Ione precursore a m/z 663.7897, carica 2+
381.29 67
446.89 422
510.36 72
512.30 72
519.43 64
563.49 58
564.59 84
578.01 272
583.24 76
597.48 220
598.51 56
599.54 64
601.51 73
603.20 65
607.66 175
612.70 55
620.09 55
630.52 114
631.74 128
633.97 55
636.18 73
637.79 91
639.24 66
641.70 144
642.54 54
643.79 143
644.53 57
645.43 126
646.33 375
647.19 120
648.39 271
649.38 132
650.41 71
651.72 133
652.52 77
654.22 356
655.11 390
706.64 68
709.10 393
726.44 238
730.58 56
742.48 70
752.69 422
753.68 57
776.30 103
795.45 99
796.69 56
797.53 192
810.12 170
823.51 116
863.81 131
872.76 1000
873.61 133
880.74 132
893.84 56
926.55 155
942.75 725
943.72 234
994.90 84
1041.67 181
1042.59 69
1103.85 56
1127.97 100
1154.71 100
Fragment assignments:
ion	m/z
y4	510.36
y5	597.48
y6	726.44
y7	797.53
y8	926.55
y9	1041.67
y10	1154.71
y10^2	578.01
b6	601.51
b7	730.58
precursor-H2O^2	655.11
y5 iso1	598.51
y9 iso1	1042.59
Best hit: TALDEAESSM[Oxidation]EK
ID confidence: 0.99
Theoretical neutral mass: 1325.5657 Da; Error: -0.6 ppm; Cleavages seen: 7 of 11; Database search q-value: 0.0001; Measured neutral mass: 1325.565 Da

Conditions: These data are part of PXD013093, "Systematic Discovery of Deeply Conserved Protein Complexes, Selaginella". Sample organism: Selaginella moellendorffii. The sample: run type: fraction series; material: green tissue; extract: native protein extract, size exclusion chromatography; fraction: SEC fraction 20. Proteins were subjected to digestion with trypsin. Acquired on Orbitrap Fusion Lumos. Fragment m/z values are accurate only to about 0.5.